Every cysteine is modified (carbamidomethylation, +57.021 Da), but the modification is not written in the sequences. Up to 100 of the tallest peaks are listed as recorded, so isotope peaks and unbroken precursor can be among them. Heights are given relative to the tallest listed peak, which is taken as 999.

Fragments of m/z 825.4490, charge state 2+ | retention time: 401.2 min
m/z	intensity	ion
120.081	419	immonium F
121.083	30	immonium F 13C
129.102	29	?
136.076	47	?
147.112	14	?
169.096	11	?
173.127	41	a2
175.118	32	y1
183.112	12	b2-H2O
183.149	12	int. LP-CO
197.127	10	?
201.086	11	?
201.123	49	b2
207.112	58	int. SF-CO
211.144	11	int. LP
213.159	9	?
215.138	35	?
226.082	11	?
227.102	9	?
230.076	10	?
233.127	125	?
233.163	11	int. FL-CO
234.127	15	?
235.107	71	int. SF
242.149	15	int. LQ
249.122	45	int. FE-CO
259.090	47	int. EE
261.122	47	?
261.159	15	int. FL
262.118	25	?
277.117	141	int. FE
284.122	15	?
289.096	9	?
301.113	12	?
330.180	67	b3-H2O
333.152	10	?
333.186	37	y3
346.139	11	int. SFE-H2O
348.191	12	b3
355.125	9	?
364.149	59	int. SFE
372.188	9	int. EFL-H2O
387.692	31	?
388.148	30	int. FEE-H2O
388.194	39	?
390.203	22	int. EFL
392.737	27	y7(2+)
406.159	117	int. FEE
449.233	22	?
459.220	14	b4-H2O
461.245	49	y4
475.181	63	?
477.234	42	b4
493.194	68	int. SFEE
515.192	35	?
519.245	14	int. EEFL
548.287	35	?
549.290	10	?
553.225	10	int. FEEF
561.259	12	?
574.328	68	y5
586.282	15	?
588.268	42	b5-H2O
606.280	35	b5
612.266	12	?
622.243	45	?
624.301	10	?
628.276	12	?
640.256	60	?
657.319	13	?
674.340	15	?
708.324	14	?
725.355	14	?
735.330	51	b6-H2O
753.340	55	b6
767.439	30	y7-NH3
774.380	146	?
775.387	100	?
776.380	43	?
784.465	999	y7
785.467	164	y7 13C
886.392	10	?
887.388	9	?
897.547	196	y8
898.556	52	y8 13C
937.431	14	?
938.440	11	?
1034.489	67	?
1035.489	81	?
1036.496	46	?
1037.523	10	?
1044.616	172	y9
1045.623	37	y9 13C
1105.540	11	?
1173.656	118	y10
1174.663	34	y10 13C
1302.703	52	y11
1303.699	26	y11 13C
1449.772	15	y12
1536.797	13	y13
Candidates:
* ISFEEFLPILQASR (prob. 99%)
Mods: none
Error: +0.6 ppm
Backbone bonds with an ion: 11 of 13
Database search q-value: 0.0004
Protein: EF-hand domain-containing protein (TRIADDRAFT_60842, B3S9B3)
Protein positions: 63-76
Precursor neutral mass: 1648.883 Da
Residues whose order the peaks leave open: P8-I9, A12-S13

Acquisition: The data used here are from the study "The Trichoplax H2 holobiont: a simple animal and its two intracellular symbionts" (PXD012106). The specimen is from Trichoplax sp. H2. Sample details: material: whole animals. Protein cleavage by trypsin. Acquired on Q Exactive with HCD.